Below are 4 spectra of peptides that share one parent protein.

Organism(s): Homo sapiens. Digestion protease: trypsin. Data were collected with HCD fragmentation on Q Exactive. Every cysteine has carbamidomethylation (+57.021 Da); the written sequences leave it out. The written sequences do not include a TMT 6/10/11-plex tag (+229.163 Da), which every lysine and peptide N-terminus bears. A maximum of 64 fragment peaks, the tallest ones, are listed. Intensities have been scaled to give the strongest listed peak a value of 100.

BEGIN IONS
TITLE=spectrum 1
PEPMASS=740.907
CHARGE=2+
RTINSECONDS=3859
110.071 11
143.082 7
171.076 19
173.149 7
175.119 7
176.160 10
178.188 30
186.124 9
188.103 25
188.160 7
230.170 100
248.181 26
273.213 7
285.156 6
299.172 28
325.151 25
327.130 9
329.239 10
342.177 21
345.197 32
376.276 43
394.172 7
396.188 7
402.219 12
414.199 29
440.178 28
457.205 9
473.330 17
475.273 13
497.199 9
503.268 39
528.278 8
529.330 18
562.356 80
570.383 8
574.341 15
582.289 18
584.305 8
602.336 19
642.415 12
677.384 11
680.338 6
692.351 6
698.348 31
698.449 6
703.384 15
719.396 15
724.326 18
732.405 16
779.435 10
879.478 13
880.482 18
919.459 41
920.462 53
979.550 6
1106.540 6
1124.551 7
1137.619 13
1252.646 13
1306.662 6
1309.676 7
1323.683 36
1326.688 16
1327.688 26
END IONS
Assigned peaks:
  376.276 y_1 +K
  562.356 y_2 +W
  677.384 y_3 +D
  879.478 y_5 +TT
  345.197 b_1 +D
  402.219 b_2 +G
  503.268 b_3 +T
  602.336 b_4 +V
  703.384 b_5 +T
  919.459 b_7 +TD
  475.273 a_3
  574.341 a_4
  230.170 cleaved tag
Peptide: DGTVTTDWK (0.99)

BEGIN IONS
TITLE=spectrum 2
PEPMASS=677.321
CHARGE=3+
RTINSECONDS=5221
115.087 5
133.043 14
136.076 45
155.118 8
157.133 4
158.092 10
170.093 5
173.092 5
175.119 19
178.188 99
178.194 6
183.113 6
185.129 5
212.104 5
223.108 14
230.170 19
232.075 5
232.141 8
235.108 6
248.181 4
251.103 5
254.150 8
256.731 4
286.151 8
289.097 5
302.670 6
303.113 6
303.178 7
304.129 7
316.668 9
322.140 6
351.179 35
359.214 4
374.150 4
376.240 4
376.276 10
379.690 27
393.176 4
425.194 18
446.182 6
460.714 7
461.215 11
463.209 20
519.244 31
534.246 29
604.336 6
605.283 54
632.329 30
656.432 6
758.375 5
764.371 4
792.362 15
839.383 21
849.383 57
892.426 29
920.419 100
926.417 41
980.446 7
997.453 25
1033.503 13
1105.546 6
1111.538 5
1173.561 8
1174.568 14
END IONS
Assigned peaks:
  175.119 y_1 +R
  232.141 y_2 +G
  303.178 y_3 +A
  463.209 y_4 +C
  534.246 y_5 +A
  605.283 y_6 +A
  839.383 y_8 +YA
  926.417 y_9 +S
  997.453 y_10 +A
  359.214 b_1 +E
  519.244 b_2 +C
  632.329 b_3 +L
  792.362 b_4 +C
  849.383 b_5 +G
  920.419 b_6 +A
  1033.503 b_7 +L
  158.092 y_1-NH3
  286.151 y_3-NH3
  446.182 y_4-NH3
  1173.561 b_9-H2O
  604.336 a_3
  892.426 a_6
  157.133 AL-CO internal
  185.129 AL internal
  223.108 SY-CO internal
  232.075 AC internal
  235.108 YA internal
  251.103 SY internal
  289.097 CGA internal
  303.113 AAC internal
  304.129 ASY-H2O internal
  322.140 ASY internal
  374.150 AAAC internal
  393.176 ASYA internal
  133.043 Imm-C(cam)
  136.076 Imm-Y
  230.170 cleaved tag
Peptide: ECLCGALASYAAACAGR (0.99)

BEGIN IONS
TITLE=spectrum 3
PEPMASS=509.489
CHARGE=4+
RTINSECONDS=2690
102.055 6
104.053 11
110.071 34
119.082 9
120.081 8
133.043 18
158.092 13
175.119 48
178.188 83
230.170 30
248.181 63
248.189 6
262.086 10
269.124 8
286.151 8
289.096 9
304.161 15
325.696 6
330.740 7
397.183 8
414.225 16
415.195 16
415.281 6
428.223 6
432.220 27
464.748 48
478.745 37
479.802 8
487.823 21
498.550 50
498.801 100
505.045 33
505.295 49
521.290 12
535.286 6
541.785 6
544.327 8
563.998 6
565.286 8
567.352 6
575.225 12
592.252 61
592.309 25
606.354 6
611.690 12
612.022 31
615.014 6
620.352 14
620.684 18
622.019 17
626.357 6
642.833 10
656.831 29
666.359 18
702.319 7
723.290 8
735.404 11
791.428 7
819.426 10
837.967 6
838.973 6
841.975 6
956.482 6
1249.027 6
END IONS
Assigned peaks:
  175.119 y_1 +R
  304.161 y_2 +E
  432.220 y_3 +Q
  592.252 y_4 +C
  723.290 y_5 +M
  819.426 b_5
  956.482 b_6 +H
  478.745 b_6^2+
  535.286 b_7^2+ +I
  592.309 b_8^2+ +N
  656.831 b_9^2+ +E
  158.092 y_1-NH3
  286.151 y_2-H2O
  415.195 y_3-NH3
  575.225 y_4-NH3
  791.428 a_5
  102.055 Imm-E
  104.053 Imm-M
  110.071 Imm-H
  133.043 Imm-C(cam)
  230.170 cleaved tag
Peptide: TCQSLHINEMCQER (0.99)

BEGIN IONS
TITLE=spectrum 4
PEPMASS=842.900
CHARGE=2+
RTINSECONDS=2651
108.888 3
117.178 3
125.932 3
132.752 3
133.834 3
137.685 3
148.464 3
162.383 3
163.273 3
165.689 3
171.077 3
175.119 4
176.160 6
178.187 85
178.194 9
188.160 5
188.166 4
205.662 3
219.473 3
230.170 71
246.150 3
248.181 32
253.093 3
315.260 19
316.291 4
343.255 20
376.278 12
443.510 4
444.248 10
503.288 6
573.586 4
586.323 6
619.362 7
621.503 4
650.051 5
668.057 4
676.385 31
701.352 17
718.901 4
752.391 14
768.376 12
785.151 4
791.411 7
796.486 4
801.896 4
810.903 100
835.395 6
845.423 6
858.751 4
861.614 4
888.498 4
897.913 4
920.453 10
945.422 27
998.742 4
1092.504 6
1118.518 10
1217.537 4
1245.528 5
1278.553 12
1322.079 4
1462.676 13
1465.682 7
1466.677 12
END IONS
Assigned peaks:
  376.278 y_1 +K
  619.362 y_3 +NE
  676.385 y_4 +G
  791.411 y_5 +D
  920.453 y_6 +E
  343.255 b_1 +I
  503.288 b_2 +C
  1118.518 y_8-CH4SO
  1278.553 y_9-CH4SO
  586.323 b_3-CH4SO
  701.352 b_4-CH4SO
  945.422 b_6-CH4SO
  1245.528 b_9-CH4SO
  315.260 a_1
  810.903 p-CH4SO^2+
  230.170 cleaved tag
Peptide: ICM[Oxidation]DEDGNEK (0.99)

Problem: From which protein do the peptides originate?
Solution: von Willebrand factor (VWF, P04275).